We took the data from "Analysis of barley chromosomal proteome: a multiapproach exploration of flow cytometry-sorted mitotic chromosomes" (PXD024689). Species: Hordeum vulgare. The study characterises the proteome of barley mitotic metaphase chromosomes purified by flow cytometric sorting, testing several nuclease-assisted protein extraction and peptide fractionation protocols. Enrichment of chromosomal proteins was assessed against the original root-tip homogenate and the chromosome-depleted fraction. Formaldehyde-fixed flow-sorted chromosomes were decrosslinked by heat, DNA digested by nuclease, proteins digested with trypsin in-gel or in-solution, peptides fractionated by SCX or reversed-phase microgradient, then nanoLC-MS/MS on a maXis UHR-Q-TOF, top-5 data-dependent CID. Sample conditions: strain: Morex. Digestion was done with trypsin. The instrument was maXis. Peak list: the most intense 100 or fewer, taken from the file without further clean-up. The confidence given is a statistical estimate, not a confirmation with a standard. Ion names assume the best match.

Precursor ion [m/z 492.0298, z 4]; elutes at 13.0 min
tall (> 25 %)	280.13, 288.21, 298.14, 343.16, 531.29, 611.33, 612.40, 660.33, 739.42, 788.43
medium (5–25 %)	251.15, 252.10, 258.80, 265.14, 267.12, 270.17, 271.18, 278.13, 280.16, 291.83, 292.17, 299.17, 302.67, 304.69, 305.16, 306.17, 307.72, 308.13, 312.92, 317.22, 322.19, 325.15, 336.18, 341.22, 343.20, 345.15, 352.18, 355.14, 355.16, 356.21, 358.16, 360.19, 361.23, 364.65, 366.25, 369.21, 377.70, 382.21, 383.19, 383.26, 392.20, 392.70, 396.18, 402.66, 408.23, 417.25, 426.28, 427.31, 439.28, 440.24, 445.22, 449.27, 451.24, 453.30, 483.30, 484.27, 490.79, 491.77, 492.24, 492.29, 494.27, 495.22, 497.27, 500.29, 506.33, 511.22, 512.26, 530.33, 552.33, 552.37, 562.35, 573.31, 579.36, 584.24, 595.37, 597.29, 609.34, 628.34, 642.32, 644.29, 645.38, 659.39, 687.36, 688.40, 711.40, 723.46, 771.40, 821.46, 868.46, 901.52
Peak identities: y2 +IR at 288.21, y3 +E at 417.25, y4 +N at 531.29, y5 +E at 660.33, y6 +K at 788.43, y7 +I at 901.52, b6 at 739.42, b7 +E at 868.46, b8++ +V at 484.27, y2-NH3 at 271.18, y5-H2O at 642.32, y6-NH3 at 771.40, int EEV at 358.16
Best match: VEKPREEVPIKENEIR (confidence 0.99)
Modified residues: none | Chemical formula: C85H145N25O28 | Precursor error: +10.7 ppm | Intensity explained: 29% | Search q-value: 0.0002 | Measured neutral mass: 1964.090 Da | Order not shown by the fragments: V1-E6, I15-R16